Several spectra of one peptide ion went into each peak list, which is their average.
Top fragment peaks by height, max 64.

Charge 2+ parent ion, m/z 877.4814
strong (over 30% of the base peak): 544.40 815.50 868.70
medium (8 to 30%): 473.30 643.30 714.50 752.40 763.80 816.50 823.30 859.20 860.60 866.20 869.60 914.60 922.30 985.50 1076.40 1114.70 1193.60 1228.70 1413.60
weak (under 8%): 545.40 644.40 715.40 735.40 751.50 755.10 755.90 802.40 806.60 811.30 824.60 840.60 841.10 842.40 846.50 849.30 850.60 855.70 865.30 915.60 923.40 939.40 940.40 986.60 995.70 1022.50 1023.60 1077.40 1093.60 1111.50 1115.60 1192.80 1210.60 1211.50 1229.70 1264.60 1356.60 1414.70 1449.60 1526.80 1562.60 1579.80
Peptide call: QVIGQNEAVTAVANAIR [0.99]
Modified residues: none
Formula: C74H128N24O25
Explained intensity: 74%
Protein's organism: Schizosaccharomyces pombe
Assigned peaks:
473.30,y4+
544.40,y5+
545.40,y5+ isotope
643.30,y6+
644.40,y6+ isotope
714.50,y7+
715.40,y7+ isotope
751.50,b7-H2O+
752.40,b7-NH3+
763.80,y15++
815.50,y8+
816.50,y8+ isotope
823.30,b8-NH3+
840.60,b8+
868.70,p-H2O++
914.60,y9+
915.60,y9+ isotope
922.30,b9-NH3+
923.40,b9-NH3+ isotope
939.40,b9+
940.40,b9+ isotope
985.50,y10+
986.60,y10+ isotope
1022.50,b10-H2O+
1093.60,b11-H2O+
1111.50,b11+
1114.70,y11+
1115.60,y11+ isotope
1192.80,b12-H2O+
1193.60,b12-NH3+
1228.70,y12+
1229.70,y12+ isotope
1264.60,b13-NH3+
1356.60,y13+
1413.60,y14+
1414.70,y14+ isotope
1526.80,y15+
1579.80,b16+

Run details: The sample was sourced from Schizosaccharomyces pombe. The peptide ions were fragmented by CID. Expect fragment mass errors of up to 0.5 m/z.